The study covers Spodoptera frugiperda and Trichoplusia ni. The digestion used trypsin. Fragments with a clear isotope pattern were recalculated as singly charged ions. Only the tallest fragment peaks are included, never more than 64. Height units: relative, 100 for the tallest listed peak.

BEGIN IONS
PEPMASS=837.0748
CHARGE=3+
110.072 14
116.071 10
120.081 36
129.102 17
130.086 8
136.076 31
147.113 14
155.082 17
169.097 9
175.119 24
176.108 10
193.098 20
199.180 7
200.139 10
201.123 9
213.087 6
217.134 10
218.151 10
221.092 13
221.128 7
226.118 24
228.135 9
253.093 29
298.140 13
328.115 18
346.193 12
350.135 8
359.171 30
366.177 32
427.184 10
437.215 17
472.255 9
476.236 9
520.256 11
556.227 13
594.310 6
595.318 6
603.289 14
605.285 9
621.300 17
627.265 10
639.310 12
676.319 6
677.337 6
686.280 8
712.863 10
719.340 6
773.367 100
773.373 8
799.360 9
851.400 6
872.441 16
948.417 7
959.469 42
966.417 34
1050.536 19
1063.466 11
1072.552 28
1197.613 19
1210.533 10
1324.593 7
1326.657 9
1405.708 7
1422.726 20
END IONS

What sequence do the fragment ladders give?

The neutral mass of the precursor (m/z 837.0748, 3+) is 2508.203 Da.

Series: y; read from: C-terminus; start: water plus a proton (19.018):
y1 147.113: +128.095 = K
y2 218.151: +71.038 = A
y4 476.236: +258.085 = tentatively E + E
y5 605.285: +129.049 = E
y6 676.319: +71.034 = A
y7 773.367: +97.048 = P
y8 872.441: +99.074 = V
y9 959.469: +87.028 = S
y10 1072.552: +113.083 = L/I
From the last y ion to the intact peptide (MH+): 1436.66 = a gap that this step does not resolve

For the b series, read from the N-terminus and start from a proton (1.007):
b2 253.093: +252.086 = a gap that fits D + H (order open)
b3 366.177: +113.084 = L/I
b4 437.215: +71.038 = A
b6 639.310: +202.095 = a gap that fits A + M, or T + T (order open)
b8 851.400: +212.090 = a gap that fits D + P (order open)
b9 966.417: +115.017 = D
b10 1063.466: +97.049 = P
b11 1210.533: +147.067 = F
b12 1324.593: +114.060 = N

From b 1324.593, y 1072.552 and the neutral mass: 113.07 = L/I

So far the sequence reads [252.086 Da]LA[202.095 Da][212.090 Da]DPFNLLSVPAE[258.085 Da]AK, with masses in place of the unread parts. L stands for leucine or isoleucine, which have the same mass.

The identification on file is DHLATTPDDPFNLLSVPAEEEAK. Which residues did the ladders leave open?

The gap of 252.086 is DH, calculated 252.086.
The gap of 202.095 is TT, calculated 202.095.
The gap of 212.090 is PD, calculated 212.080.
The gap of 258.085 is EE, calculated 258.085.
Its calculated mass is 2508.202 Da, and the precursor gives 2508.203.

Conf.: confident
Fragment assignments:
147.113  y1
218.151  y2
476.236  y4
605.285  y5
676.319  y6
773.367  y7
872.441  y8
959.469  y9
1072.552  y10
1197.613  y22++
253.093  b2
366.177  b3
437.215  b4
639.310  b6
851.400  b8
966.417  b9
1063.466  b10
1210.533  b11
1324.593  b12
719.340  b13++
129.102  y1-H2O
130.086  y1-NH3
200.139  y2-H2O
201.123  y2-NH3
520.256  b5-H2O
621.300  b6-H2O
948.417  b9-H2O
169.097  internal PA
213.087  internal PD
228.135  internal NL
298.140  internal PAE
328.115  internal PDD
359.171  internal PFN
427.184  internal PAEE
472.255  internal PFNL
556.227  internal PAEEE
627.265  internal PAEEEA
686.280  internal PDDPFN
110.072  imm. H
120.081  imm. F